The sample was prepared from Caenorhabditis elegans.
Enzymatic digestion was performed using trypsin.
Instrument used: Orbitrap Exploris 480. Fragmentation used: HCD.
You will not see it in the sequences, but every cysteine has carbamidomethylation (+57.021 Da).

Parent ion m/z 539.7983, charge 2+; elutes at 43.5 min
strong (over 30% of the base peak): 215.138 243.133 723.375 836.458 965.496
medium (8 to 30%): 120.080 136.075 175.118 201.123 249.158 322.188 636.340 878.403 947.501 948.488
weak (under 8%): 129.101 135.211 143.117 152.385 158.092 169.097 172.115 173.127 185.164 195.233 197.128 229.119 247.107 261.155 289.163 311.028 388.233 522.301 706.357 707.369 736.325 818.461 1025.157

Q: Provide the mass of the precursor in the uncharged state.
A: M = (m/z − 1.00728) × 2 = 1077.582 Da.

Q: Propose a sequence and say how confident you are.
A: IEISNSLFR, very high, 99%

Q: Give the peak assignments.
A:
- y7, 836.458
- b2, 243.133
- y6, 723.375
- a2, 215.138
- y8, 965.496
- y2, 322.188
- imm. F, 120.080
- int IS, 201.123
- y5, 636.340
- y1, 175.118
- y4, 522.301
- int IS-CO, 173.127
- y1-NH3, 158.092